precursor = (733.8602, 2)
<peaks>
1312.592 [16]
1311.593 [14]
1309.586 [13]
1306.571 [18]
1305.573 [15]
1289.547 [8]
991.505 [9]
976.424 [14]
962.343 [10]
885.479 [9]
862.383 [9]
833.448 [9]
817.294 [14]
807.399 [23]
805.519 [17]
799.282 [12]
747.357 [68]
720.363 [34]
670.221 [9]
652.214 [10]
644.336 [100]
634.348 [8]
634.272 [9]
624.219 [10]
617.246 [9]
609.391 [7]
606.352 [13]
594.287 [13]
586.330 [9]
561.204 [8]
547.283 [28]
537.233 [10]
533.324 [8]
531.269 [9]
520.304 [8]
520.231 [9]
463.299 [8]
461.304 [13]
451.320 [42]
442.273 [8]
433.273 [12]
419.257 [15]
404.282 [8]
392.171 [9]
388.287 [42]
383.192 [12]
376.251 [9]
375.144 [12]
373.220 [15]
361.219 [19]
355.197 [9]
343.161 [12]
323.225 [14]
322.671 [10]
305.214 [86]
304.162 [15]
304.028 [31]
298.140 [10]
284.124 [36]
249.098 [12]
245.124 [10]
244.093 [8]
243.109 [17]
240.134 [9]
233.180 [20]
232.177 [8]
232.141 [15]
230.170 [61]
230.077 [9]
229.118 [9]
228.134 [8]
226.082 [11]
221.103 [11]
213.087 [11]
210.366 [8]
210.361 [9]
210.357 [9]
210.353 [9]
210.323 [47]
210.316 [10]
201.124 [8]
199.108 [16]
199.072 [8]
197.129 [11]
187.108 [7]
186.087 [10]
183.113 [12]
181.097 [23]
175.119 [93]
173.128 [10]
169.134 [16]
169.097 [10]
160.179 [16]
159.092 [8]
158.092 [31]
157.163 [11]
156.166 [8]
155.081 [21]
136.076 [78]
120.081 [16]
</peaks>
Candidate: [+304.2071]-WNDINQC[+57.0215]GR
Probability correct: 0.99
Elemental formula: C55[13C]7H96N18[15N]2O19S
Matched intensity: 24%
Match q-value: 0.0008
Protein match: ERO1-like protein alpha (Ero1a, Q8R4A1)
Position in protein: 88-96
Species: Rattus norvegicus
Measured neutral mass: 1465.706 Da
Cleavage: one end was not made by the enzyme
Stretches of unproven order: none
Interpreted peaks: 175.119: y1, 232.141: y2, 392.171: y3, 520.231: y4, 634.272: y5, 747.357: y6, 862.383: y7, 976.424: y8, 720.363: b3, 833.448: b4, 158.092: y1-NH3, 375.144: y3-NH3, 617.246: y5-NH3, 463.299: a1, 159.092: imm(W), 305.214: cleaved tag

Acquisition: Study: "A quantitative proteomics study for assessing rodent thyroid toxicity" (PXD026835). The sample was sourced from Rattus norvegicus. Digested with trypsin. MS/MS on Q Exactive HF, fragmentation by HCD.